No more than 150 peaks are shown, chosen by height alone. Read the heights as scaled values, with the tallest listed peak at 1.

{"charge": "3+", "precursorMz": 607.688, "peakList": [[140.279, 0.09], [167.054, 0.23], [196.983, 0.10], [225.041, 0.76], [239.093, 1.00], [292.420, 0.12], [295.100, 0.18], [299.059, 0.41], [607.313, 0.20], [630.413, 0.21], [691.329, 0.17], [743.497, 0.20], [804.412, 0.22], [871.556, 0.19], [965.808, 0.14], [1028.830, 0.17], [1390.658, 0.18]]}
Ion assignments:
m/z 630.413: y6
m/z 743.497: y7
m/z 871.556: y8
m/z 691.329: b6-H2O
m/z 804.412: b7-H2O
Sequences that fit: {"IDHLETIQQLLTAVVK": 0.60, "something unlisted": 0.40}

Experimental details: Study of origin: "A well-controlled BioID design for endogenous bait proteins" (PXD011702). The sample derives from Homo sapiens. Sample conditions: strain: HCT116; material: cells; treatment: doxorubicin and biotin; dose: doxorubicin 1 µM; biotin 50 µM; time: 24 h; medium: McCoy's 5A with dialyzed FBS; extract: streptavidin enrichment of biotinylated proteins. Proteins were subjected to digestion with trypsin. The measurements were made on Q Exactive. Fragment peaks have been charge-reduced to 1+ wherever their charge could be determined.